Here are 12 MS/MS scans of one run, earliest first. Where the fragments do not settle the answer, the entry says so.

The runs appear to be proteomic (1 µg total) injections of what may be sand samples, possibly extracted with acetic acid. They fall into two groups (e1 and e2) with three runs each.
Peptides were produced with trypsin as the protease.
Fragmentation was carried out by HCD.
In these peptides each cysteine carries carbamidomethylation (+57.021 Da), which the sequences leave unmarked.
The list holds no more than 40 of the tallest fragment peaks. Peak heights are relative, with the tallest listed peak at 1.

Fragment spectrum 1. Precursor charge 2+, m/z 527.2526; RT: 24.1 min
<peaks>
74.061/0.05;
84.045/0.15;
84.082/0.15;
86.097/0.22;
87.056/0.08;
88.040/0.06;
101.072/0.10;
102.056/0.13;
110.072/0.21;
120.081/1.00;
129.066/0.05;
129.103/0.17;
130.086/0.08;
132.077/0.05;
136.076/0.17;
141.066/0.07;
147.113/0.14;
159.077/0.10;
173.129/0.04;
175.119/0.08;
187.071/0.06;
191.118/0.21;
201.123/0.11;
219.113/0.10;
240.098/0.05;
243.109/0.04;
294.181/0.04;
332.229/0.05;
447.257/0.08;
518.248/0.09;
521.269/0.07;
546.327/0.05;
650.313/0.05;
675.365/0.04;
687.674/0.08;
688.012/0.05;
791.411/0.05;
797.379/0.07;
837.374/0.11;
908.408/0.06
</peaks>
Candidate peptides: {"QQFESASTR": "probable, 90%"}
Elemental formula: C43H68N14O17; Monoisotopic mass: 1052.4887 Da; Intensity explained: 42%; Residues whose order the peaks leave open: S5-T8
Peak labels: 74.061 is Imm-T | 84.045 is Imm-E-18 | 101.072 is a1 | 102.056 is Imm-E | 120.081 is Imm-F | 175.119 is y1 | 240.098 is b2-17 | 518.248 is parent-18^2 | 521.269 is y5 | 650.313 is y6 | 797.379 is y7 | 908.408 is y8-17

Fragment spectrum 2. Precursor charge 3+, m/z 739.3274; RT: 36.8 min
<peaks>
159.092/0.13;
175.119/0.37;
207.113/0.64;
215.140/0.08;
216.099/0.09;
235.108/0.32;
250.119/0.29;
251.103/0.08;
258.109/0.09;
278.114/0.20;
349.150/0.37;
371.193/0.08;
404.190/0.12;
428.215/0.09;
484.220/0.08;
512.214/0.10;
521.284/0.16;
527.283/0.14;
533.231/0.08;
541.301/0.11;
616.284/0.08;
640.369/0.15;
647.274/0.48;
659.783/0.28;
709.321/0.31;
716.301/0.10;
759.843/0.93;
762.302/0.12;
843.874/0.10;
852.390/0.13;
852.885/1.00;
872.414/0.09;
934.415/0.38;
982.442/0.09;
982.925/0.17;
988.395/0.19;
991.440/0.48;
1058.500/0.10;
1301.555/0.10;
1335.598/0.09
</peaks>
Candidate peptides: {"AYNYWTVSSRPEN(deam)NENDR": "probable, 95%"}
Elemental formula: C94H134N28O35; Monoisotopic mass: 2214.9566 Da; Intensity explained: 79%; Residues whose order the peaks leave open: A1-Y2, S8-R10, P11-E12, N16-D17
Peak labels: 159.092 is Imm-W | 175.119 is y1 | 207.113 is a2 | 235.108 is b2 | 250.119 is internal-YN-28 | 278.114 is internal-YN | 349.150 is b3 | 404.190 is y3 | 484.220 is a4 | 512.214 is b4 | 533.231 is y4 | 647.274 is y5 | 659.783 is y11^2 | 709.321 is y12^2 | 759.843 is y13^2 | 762.302 is y6 | 843.874 is y14-18^2 | 852.885 is y14^2 | 934.415 is y15^2 | 982.925 is y16-17^2 | 988.395 is y8 | 991.440 is y16^2

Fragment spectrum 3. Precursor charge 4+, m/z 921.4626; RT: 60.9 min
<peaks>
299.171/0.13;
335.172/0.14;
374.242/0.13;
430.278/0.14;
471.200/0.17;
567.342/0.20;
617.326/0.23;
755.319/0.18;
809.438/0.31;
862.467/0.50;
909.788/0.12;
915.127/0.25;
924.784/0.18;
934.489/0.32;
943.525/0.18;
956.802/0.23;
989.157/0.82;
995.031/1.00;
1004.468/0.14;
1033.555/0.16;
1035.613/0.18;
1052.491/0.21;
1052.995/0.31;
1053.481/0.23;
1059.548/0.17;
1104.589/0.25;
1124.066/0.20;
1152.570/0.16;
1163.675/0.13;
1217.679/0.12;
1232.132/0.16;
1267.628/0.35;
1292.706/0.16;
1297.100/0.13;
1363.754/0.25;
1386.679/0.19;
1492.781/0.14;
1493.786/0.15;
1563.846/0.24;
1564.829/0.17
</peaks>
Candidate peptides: {"TGGFGSPLPPPSFHGPSDLMAHRPTYDPYLDNLK picked at isotope +1": "uncertain, 60%", "another sequence or form": "uncertain, 40%"}
Peak labels: 374.242 is y3 | 862.467 is y7 | 956.802 is y25^3 | 989.157 is y26^3

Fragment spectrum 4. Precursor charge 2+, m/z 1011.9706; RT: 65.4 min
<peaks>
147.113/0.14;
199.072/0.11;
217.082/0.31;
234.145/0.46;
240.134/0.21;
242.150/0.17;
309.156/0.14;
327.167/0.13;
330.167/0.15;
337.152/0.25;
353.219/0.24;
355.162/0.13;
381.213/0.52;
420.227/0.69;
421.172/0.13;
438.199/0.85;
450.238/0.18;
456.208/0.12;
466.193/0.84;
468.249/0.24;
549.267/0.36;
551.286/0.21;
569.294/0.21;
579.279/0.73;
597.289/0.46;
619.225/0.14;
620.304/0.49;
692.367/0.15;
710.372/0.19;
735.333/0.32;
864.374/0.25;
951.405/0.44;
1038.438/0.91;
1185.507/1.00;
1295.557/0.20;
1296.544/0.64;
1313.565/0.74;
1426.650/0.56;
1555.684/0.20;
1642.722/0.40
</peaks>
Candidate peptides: {"N(-nh3)GLISEIQFSSEDAEWSK": "favoured, 70%", "another sequence or form": "outside chance, 30%"}
Peak labels: 147.113 is y1 | 199.072 is internal-SE-18 | 217.082 is internal-SE | 234.145 is y2 | 240.134 is a3 | 242.150 is internal-IQ | 330.167 is internal-ISE | 353.219 is a4 | 381.213 is b4 | 420.227 is y3 | 450.238 is b5-18 | 468.249 is b5 | 549.267 is y4 | 569.294 is a6 | 579.279 is b6-18 | 597.289 is b6 | 620.304 is y5 | 692.367 is b7-18 | 710.372 is b7 | 735.333 is y6 | 864.374 is y7 | 951.405 is y8 | 1038.438 is y9 | 1185.507 is y10 | 1295.557 is y11-18 | 1296.544 is y11-17 | 1313.565 is y11 | 1426.650 is y12 | 1555.684 is y13 | 1642.722 is y14

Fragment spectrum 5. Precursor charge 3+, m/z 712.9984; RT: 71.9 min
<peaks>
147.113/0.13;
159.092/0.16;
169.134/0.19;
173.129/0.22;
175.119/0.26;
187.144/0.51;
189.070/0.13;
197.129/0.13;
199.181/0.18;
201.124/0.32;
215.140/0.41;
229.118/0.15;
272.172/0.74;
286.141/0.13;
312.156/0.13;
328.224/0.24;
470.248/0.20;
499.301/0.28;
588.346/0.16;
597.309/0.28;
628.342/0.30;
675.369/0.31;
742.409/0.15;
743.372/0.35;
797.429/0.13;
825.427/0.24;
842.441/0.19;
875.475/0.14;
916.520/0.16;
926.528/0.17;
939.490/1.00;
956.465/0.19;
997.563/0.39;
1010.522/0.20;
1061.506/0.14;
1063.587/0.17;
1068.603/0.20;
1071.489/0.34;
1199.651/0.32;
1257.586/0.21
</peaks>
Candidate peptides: {"MGIDAYDLSVDMLDVHADR picked at isotope +1": "probable, 90%"}
Elemental formula: C90H142N24O32S2; Monoisotopic mass: 2134.9663 Da; Intensity explained: 16%; Residues whose order the peaks leave open: M1-G2, I3-L8, S9-V10, L13-D14, V15-D18
Peak labels: 175.119 is y1 | 189.070 is b2 | 597.309 is y5 | 825.427 is y7 | 956.465 is y8 | 1071.489 is y9 | 1257.586 is y11

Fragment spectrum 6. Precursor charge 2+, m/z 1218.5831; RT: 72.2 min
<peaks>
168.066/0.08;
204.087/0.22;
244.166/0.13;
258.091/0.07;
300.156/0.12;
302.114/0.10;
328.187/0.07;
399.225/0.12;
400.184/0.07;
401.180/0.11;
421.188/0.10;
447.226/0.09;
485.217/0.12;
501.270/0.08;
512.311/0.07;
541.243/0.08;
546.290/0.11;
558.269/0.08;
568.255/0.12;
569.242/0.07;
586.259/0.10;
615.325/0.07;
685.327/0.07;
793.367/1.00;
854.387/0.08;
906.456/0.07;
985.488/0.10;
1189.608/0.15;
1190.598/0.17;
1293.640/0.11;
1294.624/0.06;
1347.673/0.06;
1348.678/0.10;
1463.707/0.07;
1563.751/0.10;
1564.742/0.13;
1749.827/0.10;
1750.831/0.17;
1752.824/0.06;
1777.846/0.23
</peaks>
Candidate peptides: {"VGQDWVWTDGTPSNYINWAPK picked at isotope +2": "probable, 90%"}
Elemental formula: C113H156N28O33; Monoisotopic mass: 2433.1390 Da; Intensity explained: 34%; Residues whose order the peaks leave open: V1-D4, T8-D9, G10-T11, P12-I16, N17-A19, P20-K21
Peak labels: 244.166 is y2 | 400.184 is b4 | 401.180 is internal-DWV | 558.269 is a5 | 568.255 is b5-18 | 569.242 is b5-17 | 586.259 is b5 | 615.325 is y5 | 685.327 is b6 | 854.387 is b7-17 | 1189.608 is y10 | 1347.673 is y12 | 1348.678 is y12+i | 1563.751 is y14 | 1564.742 is y14+i | 1749.827 is y15 | 1750.831 is y15+i

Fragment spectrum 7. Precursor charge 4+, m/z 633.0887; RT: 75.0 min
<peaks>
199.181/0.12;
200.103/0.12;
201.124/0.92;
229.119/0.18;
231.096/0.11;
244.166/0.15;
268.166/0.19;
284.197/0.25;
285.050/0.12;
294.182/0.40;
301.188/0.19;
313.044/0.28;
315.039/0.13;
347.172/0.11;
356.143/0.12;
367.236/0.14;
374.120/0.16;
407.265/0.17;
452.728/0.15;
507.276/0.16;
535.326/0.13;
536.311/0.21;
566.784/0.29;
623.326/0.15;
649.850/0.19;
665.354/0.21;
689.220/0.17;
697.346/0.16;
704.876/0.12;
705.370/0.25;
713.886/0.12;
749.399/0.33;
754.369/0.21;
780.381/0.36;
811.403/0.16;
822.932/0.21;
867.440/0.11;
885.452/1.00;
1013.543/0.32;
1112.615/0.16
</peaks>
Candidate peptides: {"LGILTEEQFAQWVKPENMLGPK picked at isotope +1": "probable, 90%"}
Elemental formula: C116H182N28O33S; Monoisotopic mass: 2527.3145 Da; Intensity explained: 43%; Residues whose order the peaks leave open: L1-I3, L4-Q8, P15-L19, P21-K22
Peak labels: 244.166 is y2 | 268.166 is internal-LGP | 284.197 is b3 | 301.188 is y3 | 347.172 is internal-QFA | 507.276 is y9^2 | 649.850 is y11^2 | 704.876 is y12-18^2 | 705.370 is y12-17^2 | 713.886 is y12^2 | 749.399 is y13^2 | 822.932 is y14^2 | 867.440 is b8-17 | 885.452 is y8 | 1013.543 is y9 | 1112.615 is y10

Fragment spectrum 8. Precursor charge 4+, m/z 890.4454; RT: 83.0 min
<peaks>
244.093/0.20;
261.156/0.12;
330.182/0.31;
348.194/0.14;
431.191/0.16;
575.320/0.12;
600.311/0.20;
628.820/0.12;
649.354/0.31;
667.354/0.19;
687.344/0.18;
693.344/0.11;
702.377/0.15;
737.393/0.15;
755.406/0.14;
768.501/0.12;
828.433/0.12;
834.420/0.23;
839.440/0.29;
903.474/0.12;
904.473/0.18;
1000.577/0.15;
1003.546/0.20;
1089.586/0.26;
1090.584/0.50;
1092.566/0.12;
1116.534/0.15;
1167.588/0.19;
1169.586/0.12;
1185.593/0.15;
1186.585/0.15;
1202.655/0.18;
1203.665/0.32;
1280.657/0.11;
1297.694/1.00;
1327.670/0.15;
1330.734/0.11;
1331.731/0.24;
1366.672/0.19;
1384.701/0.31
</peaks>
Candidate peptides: {"ELDQLRPFADAAGIEDYENIPTFIHAIQENK picked at isotope +1": "favoured, 65%", "ELDQLRPFADAAGIEDYEN(deam)IPTFIHAIQENK": "outside chance, 25%"}
Either deamidation, or the instrument picked a heavier isotope.
Peak labels for the leading candidate: 244.093 is internal-DQ | 261.156 is y2 | 431.191 is internal-PFAD | 628.820 is b11^2 | 649.354 is y11^2 | 667.354 is internal-PTFIHA | 702.377 is y6 | 737.393 is b6-18 | 755.406 is b6 | 839.440 is y7 | 1167.588 is b10-18 | 1185.593 is b10 | 1280.657 is y11-17 | 1297.694 is y11 | 1327.670 is b12 | 1366.672 is b13-18 | 1384.701 is b13

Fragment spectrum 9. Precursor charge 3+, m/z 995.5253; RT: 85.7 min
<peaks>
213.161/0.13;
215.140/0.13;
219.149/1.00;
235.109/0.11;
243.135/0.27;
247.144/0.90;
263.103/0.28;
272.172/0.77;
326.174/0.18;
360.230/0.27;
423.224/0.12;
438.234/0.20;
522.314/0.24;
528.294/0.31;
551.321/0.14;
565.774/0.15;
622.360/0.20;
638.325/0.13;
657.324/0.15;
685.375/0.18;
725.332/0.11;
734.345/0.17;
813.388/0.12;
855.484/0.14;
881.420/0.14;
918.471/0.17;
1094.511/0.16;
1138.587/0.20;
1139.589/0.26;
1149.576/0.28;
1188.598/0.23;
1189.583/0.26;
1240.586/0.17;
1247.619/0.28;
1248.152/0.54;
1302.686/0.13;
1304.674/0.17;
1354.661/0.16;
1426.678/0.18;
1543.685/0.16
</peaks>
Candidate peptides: {"FVLEPVPEVDHGVFYIGDAYIALYQK picked at isotope +2": "probable, 90%"}
Elemental formula: C144H208N30O39; Monoisotopic mass: 2981.5215 Da; Intensity explained: 38%; Residues whose order the peaks leave open: F1-V2, P5-V6, P7-I21, Q25-K26
Peak labels: 219.149 is a2 | 247.144 is b2 | 326.174 is internal-EPV | 360.230 is b3 | 423.224 is internal-EPVP | 438.234 is y3 | 551.321 is y4 | 622.360 is y5 | 1149.576 is y20^2 | 1247.619 is y22^2 | 1354.661 is b24^2

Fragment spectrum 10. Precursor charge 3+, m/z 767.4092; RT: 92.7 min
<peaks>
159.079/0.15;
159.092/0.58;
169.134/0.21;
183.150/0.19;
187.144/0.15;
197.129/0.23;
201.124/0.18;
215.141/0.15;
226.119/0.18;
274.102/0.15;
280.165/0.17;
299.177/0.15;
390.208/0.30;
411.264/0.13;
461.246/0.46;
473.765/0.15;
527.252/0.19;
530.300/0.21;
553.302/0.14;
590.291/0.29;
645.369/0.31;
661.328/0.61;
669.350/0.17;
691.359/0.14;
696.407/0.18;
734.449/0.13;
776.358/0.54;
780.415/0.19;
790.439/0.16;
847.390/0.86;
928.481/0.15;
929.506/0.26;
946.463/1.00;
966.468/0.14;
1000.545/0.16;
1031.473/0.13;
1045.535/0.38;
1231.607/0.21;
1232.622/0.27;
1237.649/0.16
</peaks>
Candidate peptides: {"ASADSILPVTLWVVADAEAASGR picked at isotope +1": "probable, 90%"}
Elemental formula: C101H163N27O34; Monoisotopic mass: 2298.1856 Da; Intensity explained: 66%; Residues whose order the peaks leave open: A1-S2, A3-L11, A20-R23
Peak labels: 159.079 is b2 | 159.092 is Imm-W | 169.134 is internal-PV-28 | 187.144 is internal-TL-28 | 197.129 is internal-PV | 201.124 is internal-SI | 215.141 is internal-TL | 274.102 is internal-SAD | 390.208 is y4 | 411.264 is internal-SILP | 461.246 is y5 | 527.252 is b6-18 | 590.291 is y6 | 661.328 is y7 | 696.407 is internal-PVTLWV | 776.358 is y8 | 847.390 is y9 | 946.463 is y10 | 1045.535 is y11 | 1231.607 is y12

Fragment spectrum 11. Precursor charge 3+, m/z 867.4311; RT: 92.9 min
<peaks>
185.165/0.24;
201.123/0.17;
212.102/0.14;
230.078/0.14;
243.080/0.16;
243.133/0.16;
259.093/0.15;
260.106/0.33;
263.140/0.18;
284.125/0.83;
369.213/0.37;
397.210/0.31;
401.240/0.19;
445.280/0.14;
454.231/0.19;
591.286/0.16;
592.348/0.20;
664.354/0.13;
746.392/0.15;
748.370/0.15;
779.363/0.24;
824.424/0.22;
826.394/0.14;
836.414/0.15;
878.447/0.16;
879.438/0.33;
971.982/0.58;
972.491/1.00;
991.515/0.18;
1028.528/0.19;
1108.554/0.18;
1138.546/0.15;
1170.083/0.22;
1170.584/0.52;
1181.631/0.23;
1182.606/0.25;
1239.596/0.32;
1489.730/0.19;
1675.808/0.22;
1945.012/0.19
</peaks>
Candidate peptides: {"MQPADIPAVGEHIMNGLYQIMNR picked at isotope +2": "probable, 90%"}
Elemental formula: C112H180N32O33S3; Monoisotopic mass: 2597.2553 Da; Intensity explained: 53%; Residues whose order the peaks leave open: M1-Q2, P3-D5, P7-V9, G10-E11, H12-I13, N15-R23
Peak labels: 243.080 is b2-17 | 260.106 is b2 | 284.125 is internal-PAD | 397.210 is internal-PADI | 454.231 is internal-PAVGE | 591.286 is internal-PAVGEH | 971.982 is y17^2 | 972.491 is y17^2+i | 1028.528 is y18^2 | 1108.554 is y9 | 1170.083 is y21^2 | 1170.584 is y21^2+i | 1239.596 is y10 | 1489.730 is y12 | 1675.808 is y14

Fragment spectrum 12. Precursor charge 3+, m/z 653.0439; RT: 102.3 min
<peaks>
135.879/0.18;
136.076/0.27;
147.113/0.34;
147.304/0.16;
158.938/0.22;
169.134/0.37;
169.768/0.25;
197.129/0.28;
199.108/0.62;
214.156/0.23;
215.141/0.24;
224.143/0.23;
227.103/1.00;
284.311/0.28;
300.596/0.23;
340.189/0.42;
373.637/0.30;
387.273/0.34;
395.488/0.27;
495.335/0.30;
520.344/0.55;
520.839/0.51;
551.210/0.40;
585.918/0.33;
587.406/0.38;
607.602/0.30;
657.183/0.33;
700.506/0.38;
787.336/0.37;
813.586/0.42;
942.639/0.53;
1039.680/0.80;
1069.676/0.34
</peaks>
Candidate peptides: {"SADNYGPVIPEILLTILK picked at isotope +1": "probable, 90%"}
Elemental formula: C91H150N20O27; Monoisotopic mass: 1955.0979 Da; Intensity explained: 40%; Residues whose order the peaks leave open: S1-Y5, G6-I9, L14-L17
Peak labels: 136.076 is Imm-Y | 147.113 is y1 | 340.189 is internal-IPE | 520.344 is y9^2 | 551.210 is b5 | 587.406 is y5 | 700.506 is y6 | 787.336 is b8-17 | 813.586 is y7 | 942.639 is y8 | 1039.680 is y9